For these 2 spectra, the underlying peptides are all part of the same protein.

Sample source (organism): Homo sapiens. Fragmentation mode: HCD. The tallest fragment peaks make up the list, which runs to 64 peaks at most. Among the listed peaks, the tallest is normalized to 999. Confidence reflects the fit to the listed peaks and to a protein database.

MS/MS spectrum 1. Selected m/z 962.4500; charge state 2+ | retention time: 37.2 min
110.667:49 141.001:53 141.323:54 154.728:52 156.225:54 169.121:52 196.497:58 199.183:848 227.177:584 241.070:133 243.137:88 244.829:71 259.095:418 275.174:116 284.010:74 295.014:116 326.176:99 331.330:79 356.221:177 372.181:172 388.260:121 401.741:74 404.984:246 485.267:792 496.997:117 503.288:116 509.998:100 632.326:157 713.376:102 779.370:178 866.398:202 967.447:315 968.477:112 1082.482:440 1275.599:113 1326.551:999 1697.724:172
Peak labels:
a2 199.18
b2 227.18
internal-IE 243.14
internal-EE 259.10
y2 275.17
b3 356.22
internal-IEE 372.18
y3 388.26
b4 485.27
y4 503.29
y5 632.33
b6 713.38
y6 779.37
y7 866.40
y8 967.45
y9 1082.48
y11 1326.55
y14 1697.72
Sequence: IIEEIDEDTSM[+15.9949]EDLQK
Certainty: 0.99

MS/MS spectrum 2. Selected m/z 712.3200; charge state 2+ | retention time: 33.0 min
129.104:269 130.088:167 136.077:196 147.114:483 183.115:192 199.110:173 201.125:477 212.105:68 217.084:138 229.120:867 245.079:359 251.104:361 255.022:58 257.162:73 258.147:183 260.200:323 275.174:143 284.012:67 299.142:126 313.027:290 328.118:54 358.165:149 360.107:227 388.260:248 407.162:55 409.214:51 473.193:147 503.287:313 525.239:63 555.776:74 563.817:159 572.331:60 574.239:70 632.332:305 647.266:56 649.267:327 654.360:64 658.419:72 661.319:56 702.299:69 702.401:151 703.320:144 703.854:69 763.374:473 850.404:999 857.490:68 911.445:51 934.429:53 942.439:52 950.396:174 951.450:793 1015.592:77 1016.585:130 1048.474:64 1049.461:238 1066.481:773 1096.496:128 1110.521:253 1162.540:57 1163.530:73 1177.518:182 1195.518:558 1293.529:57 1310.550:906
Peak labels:
y1-H2O 129.10
y1-NH3 130.09
y1 147.11
a2 201.13
internal-DT 217.08
b2 229.12
internal-DE 245.08
y2-H2O 257.16
y2-NH3 258.15
y2 275.17
b3 358.17
internal-DED 360.11
y3 388.26
b4 473.19
y4 503.29
b5 574.24
y5 632.33
y11-NH3++ 647.27
p-H2O++ 703.32
y6 763.37
y7 850.40
y8-NH3 934.43
y8 951.45
y9-H2O 1048.47
y9-NH3 1049.46
y9 1066.48
y10-H2O 1177.52
y10 1195.52
y11-NH3 1293.53
y11 1310.55
Sequence: IDEDTSMEDLQK
Certainty: 0.99

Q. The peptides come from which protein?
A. Protein FAM8A1 (FAM8A1, Q9UBU6).

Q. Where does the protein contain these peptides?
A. IIEEIDEDTSMEDLQK (288-303), IDEDTSMEDLQK (292-303).

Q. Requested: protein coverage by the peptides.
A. Of the 413 residues in the protein, the peptides cover 16, or 4%.